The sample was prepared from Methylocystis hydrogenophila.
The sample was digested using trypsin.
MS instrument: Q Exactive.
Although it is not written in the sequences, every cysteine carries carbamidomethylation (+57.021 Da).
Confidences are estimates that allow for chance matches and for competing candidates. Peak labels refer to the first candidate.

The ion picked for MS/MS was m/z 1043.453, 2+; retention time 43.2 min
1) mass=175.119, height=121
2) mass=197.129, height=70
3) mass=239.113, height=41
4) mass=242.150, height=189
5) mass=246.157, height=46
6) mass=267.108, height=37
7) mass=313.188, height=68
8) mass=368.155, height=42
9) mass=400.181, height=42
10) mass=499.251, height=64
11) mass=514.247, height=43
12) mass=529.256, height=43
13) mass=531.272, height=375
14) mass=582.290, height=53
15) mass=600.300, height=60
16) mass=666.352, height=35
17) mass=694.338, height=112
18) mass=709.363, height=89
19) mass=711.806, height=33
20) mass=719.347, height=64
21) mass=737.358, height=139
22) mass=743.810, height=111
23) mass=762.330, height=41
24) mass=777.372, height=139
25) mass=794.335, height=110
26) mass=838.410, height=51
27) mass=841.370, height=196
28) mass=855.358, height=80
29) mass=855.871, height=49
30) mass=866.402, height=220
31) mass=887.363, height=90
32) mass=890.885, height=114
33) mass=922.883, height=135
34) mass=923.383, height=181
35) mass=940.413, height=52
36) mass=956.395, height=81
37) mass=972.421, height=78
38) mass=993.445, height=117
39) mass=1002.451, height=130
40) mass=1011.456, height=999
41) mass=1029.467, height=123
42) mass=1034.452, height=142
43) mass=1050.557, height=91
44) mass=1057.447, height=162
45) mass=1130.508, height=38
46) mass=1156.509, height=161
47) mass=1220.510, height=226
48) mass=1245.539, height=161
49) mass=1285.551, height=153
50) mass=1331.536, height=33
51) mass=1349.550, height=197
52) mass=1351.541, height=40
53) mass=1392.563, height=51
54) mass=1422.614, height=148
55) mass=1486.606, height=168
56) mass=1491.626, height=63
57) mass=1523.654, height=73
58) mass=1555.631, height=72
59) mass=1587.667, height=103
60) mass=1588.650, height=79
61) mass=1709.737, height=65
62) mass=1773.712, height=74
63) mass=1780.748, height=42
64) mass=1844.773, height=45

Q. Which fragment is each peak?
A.
175.119 → y1+
246.157 → y2+
531.272 → y5+
694.338 → y6+
841.370 → y7+
956.395 → y8+
1057.447 → y9+
1220.510 → y10+
1349.550 → y11+
1486.606 → y12+
743.810 → y12++
1587.667 → y13+
794.335 → y13++
1773.712 → y15+
887.363 → y15++
1844.773 → y16+
922.883 → y16++
972.421 → y17++
242.150 → b3+
313.188 → b4+
499.251 → b6+
600.300 → b7+
737.358 → b8+
866.402 → b9+
1029.467 → b10+
1130.508 → b11+
1245.539 → b12+
1392.563 → b13+
1555.631 → b14+
855.358 → b16++
514.247 → y5-NH3+
777.372 → y7-CH4SO+
993.445 → y9-CH4SO+
1156.509 → y10-CH4SO+
1285.551 → y11-CH4SO+
1331.536 → y11-H2O+
1422.614 → y12-CH4SO+
711.806 → y12-CH4SO++
1523.654 → y13-CH4SO+
762.330 → y13-CH4SO++
890.885 → y16-CH4SO++
940.413 → y17-CH4SO++
582.290 → b7-H2O+
719.347 → b8-H2O+
1011.456 → b10-H2O+
709.363 → a8+
838.410 → a9+
1034.452 → prec-H2O++
239.113 → internal TH
267.108 → internal HE
368.155 → internal ETH
923.383 → y16++ M+1

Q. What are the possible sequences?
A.
#1 AAVAGETHEYTDM(ox)YPGMAR, very strong